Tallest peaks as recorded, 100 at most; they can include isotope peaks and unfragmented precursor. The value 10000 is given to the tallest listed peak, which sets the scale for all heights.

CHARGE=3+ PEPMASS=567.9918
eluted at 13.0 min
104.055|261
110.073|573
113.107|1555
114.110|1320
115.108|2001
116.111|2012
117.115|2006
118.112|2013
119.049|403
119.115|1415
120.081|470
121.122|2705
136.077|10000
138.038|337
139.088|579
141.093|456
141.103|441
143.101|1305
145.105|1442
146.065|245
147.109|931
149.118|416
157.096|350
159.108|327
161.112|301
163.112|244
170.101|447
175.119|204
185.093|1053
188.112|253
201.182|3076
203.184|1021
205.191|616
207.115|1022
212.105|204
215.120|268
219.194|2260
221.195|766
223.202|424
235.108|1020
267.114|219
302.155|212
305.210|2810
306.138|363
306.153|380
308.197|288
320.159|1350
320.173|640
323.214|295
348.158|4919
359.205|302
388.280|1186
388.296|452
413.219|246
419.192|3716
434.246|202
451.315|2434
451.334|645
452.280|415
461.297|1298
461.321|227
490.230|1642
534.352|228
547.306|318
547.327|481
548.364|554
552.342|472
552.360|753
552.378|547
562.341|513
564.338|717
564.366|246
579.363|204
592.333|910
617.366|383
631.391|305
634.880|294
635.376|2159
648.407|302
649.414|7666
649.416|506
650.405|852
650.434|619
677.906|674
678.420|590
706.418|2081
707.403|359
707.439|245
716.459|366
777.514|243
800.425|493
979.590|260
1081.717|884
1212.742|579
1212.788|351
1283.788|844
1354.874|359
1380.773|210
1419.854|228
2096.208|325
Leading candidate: (ac)-AAYAAMK(itraq8)PTK(itraq8)
Chance of being right: 0.99
Calculated mass: 1700.9745 Da; Precursor error: -12.3 ppm; Bond coverage: 8 of 9; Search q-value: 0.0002; From protein: Small ribosomal subunit protein uS10 domain-containing protein (Ahy_A02g009160, A0A445EG00); Taxon: Arachis hypogaea; Order not fixed by the main ion series: A1-A2
Assignments:
* 104.055 = M immonium
* 113.107 = tag reporter
* 114.110 = tag reporter
* 115.108 = tag reporter
* 116.111 = tag reporter
* 117.115 = tag reporter
* 118.112 = tag reporter
* 119.115 = tag reporter
* 121.122 = tag reporter
* 136.077 = Y immonium
* 157.096 = a2
* 185.093 = b2
* 305.210 = intact tag
* 320.159 = a3
* 348.158 = b3
* 419.192 = b4
* 451.315 = y1
* 452.280 = y7^3+
* 490.230 = b5
* 534.352 = y2-H2O
* 552.360 = y2
* 649.416 = y3
* 677.906 = y7^2+
* 706.418 = internal AAMK(itraq8)
* 1081.717 = y4
* 1212.742 = y5
* 1283.788 = y6

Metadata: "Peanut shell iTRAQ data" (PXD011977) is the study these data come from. organism=Arachis hypogaea. Conditions of this sample: run type: fraction series; material: shell; extract: high-pH reversed-phase peptide fraction; itraq channels: mixed treatment conditions. Proteins were proteolysed with trypsin. MS instrument: TripleTOF 5600.